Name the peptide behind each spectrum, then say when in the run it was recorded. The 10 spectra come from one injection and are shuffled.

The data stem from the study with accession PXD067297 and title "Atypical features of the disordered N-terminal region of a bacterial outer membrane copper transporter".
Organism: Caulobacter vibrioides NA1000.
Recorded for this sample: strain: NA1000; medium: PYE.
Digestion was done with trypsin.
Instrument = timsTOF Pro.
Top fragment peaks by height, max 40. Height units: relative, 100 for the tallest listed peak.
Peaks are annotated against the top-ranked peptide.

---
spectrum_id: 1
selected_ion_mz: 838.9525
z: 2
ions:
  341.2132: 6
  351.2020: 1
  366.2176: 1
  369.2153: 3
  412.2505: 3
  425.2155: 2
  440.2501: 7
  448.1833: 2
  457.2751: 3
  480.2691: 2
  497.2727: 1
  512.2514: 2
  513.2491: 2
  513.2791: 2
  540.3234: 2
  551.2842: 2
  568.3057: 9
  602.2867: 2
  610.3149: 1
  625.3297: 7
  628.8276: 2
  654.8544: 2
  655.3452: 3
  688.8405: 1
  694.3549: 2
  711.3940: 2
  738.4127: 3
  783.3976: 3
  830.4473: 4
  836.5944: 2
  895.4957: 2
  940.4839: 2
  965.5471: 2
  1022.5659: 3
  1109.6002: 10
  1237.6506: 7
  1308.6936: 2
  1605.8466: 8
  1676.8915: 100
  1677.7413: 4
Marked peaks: 425.2155 is y3 +SYR | 512.2514 is y4 +S | 625.3297 is y5 +L | 738.4127 is y6 +L | 965.5471 is y9 +AGV | 1022.5659 is y10 +G | 1109.6002 is y11 +S | 1237.6506 is y12 +Q | 1308.6936 is y13 +A | 654.8544 is y13^2 | 711.3940 is y14^2 +L | 1605.8466 is y16 +PS | 369.2153 is b4 | 440.2501 is b5 +A | 568.3057 is b6 +Q | 655.3452 is b7 +S | 783.3976 is b9 +GA | 610.3149 is y12-H2O^2 | 351.2020 is b4-H2O | 551.2842 is b6-NH3 | 694.3549 is b8-H2O | 830.4473 is prec-NH3^2 | 1676.8915 is prec | 497.2727 is internal-PSLAQ
Proposed peptide: APSLAQSGAGVLLSSYR (confidence 99%)
Recorded at 42.0 min

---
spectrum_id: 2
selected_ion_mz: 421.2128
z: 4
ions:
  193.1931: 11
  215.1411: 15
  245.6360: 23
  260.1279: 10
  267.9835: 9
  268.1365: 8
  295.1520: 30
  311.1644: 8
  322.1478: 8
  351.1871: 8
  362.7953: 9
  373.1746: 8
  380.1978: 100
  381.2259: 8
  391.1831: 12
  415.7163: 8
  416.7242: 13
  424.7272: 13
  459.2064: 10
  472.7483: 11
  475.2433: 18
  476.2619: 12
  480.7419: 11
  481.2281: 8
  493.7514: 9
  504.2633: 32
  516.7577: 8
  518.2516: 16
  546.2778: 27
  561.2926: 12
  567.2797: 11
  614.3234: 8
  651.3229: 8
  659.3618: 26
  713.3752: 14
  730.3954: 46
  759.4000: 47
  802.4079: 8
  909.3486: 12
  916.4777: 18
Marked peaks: 391.1831 is y3 +EDK | 504.2633 is y4 +I | 651.3229 is y5 +F | 518.2516 is b4 | 295.1520 is b5^2 +A | 759.4000 is b7 +LG | 380.1978 is b7^2 | 415.7163 is b8^2 +A | 472.7483 is b9^2 +N | 373.1746 is y3-H2O
Proposed peptide: RSHHALGANSFIEDK (confidence 99%)
Recorded at 20.8 min

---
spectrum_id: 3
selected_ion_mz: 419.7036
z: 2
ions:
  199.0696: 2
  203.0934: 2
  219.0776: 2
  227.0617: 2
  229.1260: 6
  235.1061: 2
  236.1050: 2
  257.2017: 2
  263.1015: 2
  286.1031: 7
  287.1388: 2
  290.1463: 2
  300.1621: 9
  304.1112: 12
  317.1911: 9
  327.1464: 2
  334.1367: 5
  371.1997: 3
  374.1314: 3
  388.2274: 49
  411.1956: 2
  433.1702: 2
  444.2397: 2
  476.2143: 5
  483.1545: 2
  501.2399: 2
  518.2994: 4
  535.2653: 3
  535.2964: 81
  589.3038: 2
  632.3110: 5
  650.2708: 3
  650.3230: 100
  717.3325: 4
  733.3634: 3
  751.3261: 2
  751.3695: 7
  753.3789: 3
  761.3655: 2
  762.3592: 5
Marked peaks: 317.1911 is y3 +AAR | 388.2274 is y4 +A | 535.2964 is y5 +F | 650.3230 is y6 +D | 751.3695 is y7 +T | 304.1112 is b3 +STD | 229.1260 is y2-NH3 | 300.1621 is y3-NH3 | 371.1997 is y4-NH3 | 632.3110 is y6-H2O | 733.3634 is y7-H2O | 286.1031 is b3-H2O | 433.1702 is b4-H2O | 411.1956 is prec-NH3^2 | 235.1061 is internal-DF-CO | 263.1015 is internal-DF | 290.1463 is internal-FAA | 334.1367 is internal-DFA
Proposed peptide: STDFAAAR (confidence 99%)
Recorded at 17.7 min

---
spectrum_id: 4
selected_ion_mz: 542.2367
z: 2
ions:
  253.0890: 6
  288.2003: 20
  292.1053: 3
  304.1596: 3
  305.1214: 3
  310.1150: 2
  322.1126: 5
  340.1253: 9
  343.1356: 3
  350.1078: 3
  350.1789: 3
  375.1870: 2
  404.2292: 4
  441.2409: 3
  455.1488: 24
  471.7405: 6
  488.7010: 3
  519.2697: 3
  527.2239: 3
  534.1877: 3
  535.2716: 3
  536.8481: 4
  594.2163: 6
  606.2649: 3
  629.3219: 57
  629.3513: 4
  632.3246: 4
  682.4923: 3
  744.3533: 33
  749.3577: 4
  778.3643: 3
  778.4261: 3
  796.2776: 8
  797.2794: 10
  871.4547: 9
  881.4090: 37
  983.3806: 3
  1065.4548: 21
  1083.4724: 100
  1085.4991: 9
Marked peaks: 288.2003 is y2 +LR | 629.3219 is y5 +PED | 744.3533 is y6 +D | 881.4090 is y7 +H | 340.1253 is b3 +DSH | 455.1488 is b4 +D | 796.2776 is b7 +PED | 322.1126 is b3-H2O | 534.1877 is b5-H2O | 1083.4724 is prec
Proposed peptide: DSHDPEDLR (confidence 99%)
Recorded at 15.9 min

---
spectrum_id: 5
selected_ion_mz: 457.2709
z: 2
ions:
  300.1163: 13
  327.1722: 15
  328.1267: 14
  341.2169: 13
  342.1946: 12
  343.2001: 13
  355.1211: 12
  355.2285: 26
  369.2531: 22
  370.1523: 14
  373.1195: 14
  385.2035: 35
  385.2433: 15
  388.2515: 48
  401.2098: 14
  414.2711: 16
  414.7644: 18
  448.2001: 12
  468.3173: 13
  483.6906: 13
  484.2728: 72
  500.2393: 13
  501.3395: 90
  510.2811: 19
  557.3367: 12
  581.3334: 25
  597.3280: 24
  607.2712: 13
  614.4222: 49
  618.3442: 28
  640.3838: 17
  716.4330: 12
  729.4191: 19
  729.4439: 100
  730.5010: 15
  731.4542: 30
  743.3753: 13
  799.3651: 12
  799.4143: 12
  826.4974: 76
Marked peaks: 388.2515 is y4 | 501.3395 is y5 +L | 614.4222 is y6 +L | 729.4439 is y7 +D | 826.4974 is y8 +P | 300.1163 is b3 +SPD | 597.3280 is b6 +LLA | 355.2285 is internal-LAAV
Proposed peptide: SPDLLAAVK (confidence 99%)
Recorded at 33.7 min

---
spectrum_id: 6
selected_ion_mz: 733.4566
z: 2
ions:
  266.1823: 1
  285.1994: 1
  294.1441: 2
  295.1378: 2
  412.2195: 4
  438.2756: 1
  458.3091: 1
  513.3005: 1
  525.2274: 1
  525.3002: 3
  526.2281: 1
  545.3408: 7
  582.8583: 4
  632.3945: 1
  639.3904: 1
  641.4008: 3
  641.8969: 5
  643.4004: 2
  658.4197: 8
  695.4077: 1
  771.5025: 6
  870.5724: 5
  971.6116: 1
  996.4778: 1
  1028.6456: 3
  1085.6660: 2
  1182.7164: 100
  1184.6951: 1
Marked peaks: 458.3091 is y4 | 545.3408 is y5 +S | 658.4197 is y6 +L | 771.5025 is y7 +I | 870.5724 is y8 +V | 971.6116 is y9 +T | 1028.6456 is y10 +G | 1085.6660 is y11 +G | 1182.7164 is y12 +P | 641.4008 is y13^2 +V | 438.2756 is b5 | 695.4077 is b8 +GTV | 582.8583 is y12-H2O^2 | 632.3945 is y13-H2O^2 | 266.1823 is b3-H2O | 412.2195 is internal-PGGTV | 525.3002 is internal-PGGTVI | 641.8969 is y13^2 M+1
Proposed peptide: ALVPGGTVILSGLLR (confidence 99%)
Recorded at 56.6 min

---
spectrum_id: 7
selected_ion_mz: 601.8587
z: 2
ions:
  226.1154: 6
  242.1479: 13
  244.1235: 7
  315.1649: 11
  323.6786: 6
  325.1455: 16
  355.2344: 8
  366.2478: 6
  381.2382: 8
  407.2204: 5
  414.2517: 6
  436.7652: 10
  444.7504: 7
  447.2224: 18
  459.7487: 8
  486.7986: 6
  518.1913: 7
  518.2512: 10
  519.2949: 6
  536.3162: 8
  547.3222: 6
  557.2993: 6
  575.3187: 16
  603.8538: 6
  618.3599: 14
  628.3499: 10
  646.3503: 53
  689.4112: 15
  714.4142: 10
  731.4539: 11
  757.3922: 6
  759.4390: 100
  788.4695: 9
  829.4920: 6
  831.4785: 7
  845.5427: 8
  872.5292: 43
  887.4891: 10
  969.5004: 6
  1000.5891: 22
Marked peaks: 315.1649 is b3 +AKD | 575.3187 is b5 +FL | 646.3503 is b6 +A | 323.6786 is b6^2 | 759.4390 is b7 +I | 872.5292 is b8 +I | 436.7652 is b8^2 | 1000.5891 is b9 +Q | 536.3162 is b10^2 +A | 557.2993 is b5-H2O | 628.3499 is b6-H2O | 547.3222 is a5 | 618.3599 is a6 | 242.1479 is internal-IQ | 355.2344 is internal-IIQ | 447.2224 is internal-DFLA
Proposed peptide: AKDFLAIIQAL (confidence 99%)
Recorded at 59.5 min

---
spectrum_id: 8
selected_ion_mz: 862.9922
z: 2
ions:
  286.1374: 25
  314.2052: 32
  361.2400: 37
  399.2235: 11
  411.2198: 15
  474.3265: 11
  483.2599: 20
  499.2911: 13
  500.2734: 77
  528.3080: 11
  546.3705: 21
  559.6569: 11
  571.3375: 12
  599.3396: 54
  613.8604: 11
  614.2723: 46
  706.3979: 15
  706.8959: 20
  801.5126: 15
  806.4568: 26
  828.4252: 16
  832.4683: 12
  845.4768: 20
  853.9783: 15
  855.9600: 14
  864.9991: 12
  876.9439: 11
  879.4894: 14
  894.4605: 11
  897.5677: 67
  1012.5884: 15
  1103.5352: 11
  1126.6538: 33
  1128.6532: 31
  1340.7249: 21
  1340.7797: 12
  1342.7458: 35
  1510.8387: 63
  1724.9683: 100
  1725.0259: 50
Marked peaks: 361.2400 is y3 +ITK | 474.3265 is y4 +L | 897.5677 is y9 | 1012.5884 is y10 +D | 1126.6538 is y11 +N | 1340.7249 is y13 +DV | 706.3979 is y14^2 +A | 1510.8387 is y15 +V | 314.2052 is b3 +TLV | 500.2734 is b5 +AD | 599.3396 is b6 +V | 828.4252 is b8 +ND | 853.9783 is prec-H2O^2 | 1724.9683 is prec | 286.1374 is internal-VAD | 399.2235 is internal-LVAD | 706.8959 is y14^2 M+1
Proposed peptide: TLVADVNDPAALALITK (confidence 99%)
Recorded at 51.1 min

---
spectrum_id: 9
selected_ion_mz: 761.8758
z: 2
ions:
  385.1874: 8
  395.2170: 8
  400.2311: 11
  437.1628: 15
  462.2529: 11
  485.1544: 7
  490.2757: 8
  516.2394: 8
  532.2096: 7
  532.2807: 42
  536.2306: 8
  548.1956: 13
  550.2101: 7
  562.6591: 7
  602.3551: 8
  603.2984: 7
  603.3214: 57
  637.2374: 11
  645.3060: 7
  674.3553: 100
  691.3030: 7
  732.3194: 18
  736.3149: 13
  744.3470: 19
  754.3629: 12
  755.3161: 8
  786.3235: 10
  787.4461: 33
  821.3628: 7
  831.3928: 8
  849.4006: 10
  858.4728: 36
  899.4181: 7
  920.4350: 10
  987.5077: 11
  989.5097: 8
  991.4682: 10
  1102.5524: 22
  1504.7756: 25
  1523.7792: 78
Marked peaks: 532.2807 is y5 | 603.3214 is y6 +A | 674.3553 is y7 +A | 787.4461 is y8 +L | 858.4728 is y9 +A | 987.5077 is y10 +E | 1102.5524 is y11 +D | 536.2306 is b5 | 736.3149 is b7 +EA | 849.4006 is b8 +L | 920.4350 is b9 +A | 991.4682 is b10 +A | 831.3928 is b8-H2O | 437.1628 is internal-SSFD
Proposed peptide: VSSFDEALAAANATR (confidence 99%)
Recorded at 34.0 min

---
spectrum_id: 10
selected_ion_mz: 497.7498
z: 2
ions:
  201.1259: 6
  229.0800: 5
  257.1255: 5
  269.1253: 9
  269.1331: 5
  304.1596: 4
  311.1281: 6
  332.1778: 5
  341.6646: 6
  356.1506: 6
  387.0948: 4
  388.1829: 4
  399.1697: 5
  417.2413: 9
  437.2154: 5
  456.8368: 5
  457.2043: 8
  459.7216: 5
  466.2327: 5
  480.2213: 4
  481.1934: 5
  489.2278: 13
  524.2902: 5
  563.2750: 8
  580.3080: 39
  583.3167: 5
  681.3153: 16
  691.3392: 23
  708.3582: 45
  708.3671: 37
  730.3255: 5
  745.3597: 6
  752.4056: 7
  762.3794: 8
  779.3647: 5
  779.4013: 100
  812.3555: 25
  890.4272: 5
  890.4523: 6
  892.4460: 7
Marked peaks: 304.1596 is y2 +ER | 417.2413 is y3 +L | 580.3080 is y4 +Y | 708.3671 is y5 +Q | 779.4013 is y6 +A | 691.3392 is b6 | 563.2750 is y4-NH3 | 762.3794 is y6-NH3 | 890.4272 is y7-NH3 | 269.1253 is b3-H2O
Proposed peptide: SQAQYLER (confidence 99%)
Recorded at 18.4 min